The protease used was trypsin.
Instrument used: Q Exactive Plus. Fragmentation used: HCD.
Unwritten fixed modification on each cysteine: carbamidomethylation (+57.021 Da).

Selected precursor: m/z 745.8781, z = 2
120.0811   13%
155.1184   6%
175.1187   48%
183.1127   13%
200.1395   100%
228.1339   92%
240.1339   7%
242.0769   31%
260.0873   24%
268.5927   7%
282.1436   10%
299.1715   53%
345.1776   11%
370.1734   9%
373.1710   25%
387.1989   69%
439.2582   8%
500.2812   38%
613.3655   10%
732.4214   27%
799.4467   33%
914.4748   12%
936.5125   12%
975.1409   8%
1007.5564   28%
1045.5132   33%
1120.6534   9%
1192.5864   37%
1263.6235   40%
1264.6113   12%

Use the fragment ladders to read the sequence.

Since the precursor at m/z 745.8781 has charge 2+, its neutral mass is 1489.742 Da.

Series: y; read from: C-terminus; start: water plus a proton (19.018):
y1 175.1187: +156.1009 = R
y3 387.1989: +212.0802 = a gap that fits D + P (order open)
y4 500.2812: +113.0823 = L/I
y5 613.3655: +113.0843 = L/I
y6 799.4467: +186.0812 = W
y7 914.4748: +115.0281 = D
y8 1045.5132: +131.0384 = M
y9 1192.5864: +147.0732 = F
y10 1263.6235: +71.0371 = A
Mass difference, last y ion to MH+: 227.13 = a gap that fits A + R, or L/I + N, or Q + V (order open)

From the N-terminus, the b series, with one proton (1.007) as its origin:
b2 228.1339: +227.1266 = a gap that fits A + R, or L/I + N, or Q + V (order open)
b3 299.1715: +71.0376 = A

Partial sequence: [227.1266]AFMDWLL[212.0802]R. Read L as L or I.

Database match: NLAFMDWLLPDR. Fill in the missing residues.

227.1266 = NL (calculated 227.127)
212.0802 = PD (calculated 212.080)
The peptide's calculated mass is 1489.739 Da.

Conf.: 0.99
Peak annotations: a2 (200.1395), b2 (228.1339), y3 (387.1989), b3 (299.1715), y1 (175.1187), y10 (1263.6235), y4 (500.2812), y9 (1192.5864), y8 (1045.5132), y6 (799.4467), imm(F) (120.0811), y7 (914.4748), b3-NH3 (282.1436), y5 (613.3655), y3-NH3 (370.1734), LLPD internal (439.2582)